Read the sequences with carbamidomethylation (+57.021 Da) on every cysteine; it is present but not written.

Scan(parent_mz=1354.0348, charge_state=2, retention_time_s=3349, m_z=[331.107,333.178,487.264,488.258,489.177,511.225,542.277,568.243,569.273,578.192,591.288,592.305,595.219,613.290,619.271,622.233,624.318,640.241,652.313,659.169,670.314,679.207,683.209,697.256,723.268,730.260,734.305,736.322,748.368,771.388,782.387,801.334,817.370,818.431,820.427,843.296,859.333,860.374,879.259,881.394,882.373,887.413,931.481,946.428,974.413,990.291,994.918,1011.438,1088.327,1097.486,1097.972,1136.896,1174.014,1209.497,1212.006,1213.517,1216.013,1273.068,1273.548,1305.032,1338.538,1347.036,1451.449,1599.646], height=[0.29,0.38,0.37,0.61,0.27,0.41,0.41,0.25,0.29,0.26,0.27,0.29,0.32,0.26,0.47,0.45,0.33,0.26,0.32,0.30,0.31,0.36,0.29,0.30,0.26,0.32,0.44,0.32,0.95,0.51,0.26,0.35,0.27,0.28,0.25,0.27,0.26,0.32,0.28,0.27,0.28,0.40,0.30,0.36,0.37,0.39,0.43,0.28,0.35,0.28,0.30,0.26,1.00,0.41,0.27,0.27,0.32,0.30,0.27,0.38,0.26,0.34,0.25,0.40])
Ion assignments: 487.26 [y4]; 624.32 [y5 +H]; 771.39 [y6 +F]; 734.31 [b7]; 881.39 [b8 +F]; 1599.65 [y14-H3PO4]; 994.92 [y17-H3PO4++]; 1174.01 [y21-H3PO4++]; 670.31 [b7-CH4SO]; 946.43 [b9-CH4SO]; 1305.03 [precursor-H3PO4++]
Peptide: DM[Oxidation]PGGFLFEGLS[Phospho]DDEDDFHPNTR (high)
Monoisotopic mass: 2706.0581 Da
Share of listed intensity explained: 22%
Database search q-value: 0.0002
Measured neutral mass: 2706.055 Da
Residues the ladder does not order: D1-L7, E9-D17, P20-R23

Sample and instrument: The biological source of the sample is Homo sapiens. Proteins were subjected to digestion with trypsin. Instrument used: autoflex.